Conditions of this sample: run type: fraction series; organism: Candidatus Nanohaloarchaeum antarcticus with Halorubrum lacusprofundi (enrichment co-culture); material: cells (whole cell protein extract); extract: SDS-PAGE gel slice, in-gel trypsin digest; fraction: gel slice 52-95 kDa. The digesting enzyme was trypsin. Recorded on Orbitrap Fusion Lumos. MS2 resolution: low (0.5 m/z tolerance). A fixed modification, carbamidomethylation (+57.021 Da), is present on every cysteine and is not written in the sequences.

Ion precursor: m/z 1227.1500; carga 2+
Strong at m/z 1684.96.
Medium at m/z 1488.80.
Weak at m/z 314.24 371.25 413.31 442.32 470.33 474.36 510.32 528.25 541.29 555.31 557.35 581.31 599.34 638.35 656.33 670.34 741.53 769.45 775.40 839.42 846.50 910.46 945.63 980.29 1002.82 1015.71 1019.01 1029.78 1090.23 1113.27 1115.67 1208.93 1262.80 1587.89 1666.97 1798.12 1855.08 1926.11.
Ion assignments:
* 474.36 = y4
* 846.50 = y8
* 945.63 = y9 +V
* 1115.67 = y11 +VA
* 1262.80 = y12 +F
* 1488.80 = y14 +PE
* 1587.89 = y15 +V
* 1684.96 = y16 +P
* 1798.12 = y17 +I
* 1855.08 = y18 +G
* 1926.11 = y19 +A
* 314.24 = b3 +EAL
* 413.31 = b4 +V
* 599.34 = b6 +DA
* 769.45 = b8 +GI
* 1666.97 = y16-H2O
* 510.32 = b5-H2O
* 581.31 = b6-H2O
* 638.35 = b7-H2O
Putative IDs:
1) EALVDAGIPVPEFVAVATAEGLER 0.99
Molecular formula: C110H177N27O36
Calculated monoisotopic mass: 2452.2850 Da
Bond coverage: 13 of 23
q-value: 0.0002
Observed mass: 2452.285 Da
Order not fixed by the main ion series: E1-L3, P11-E12, V14-A15, A17-E20, G21-R24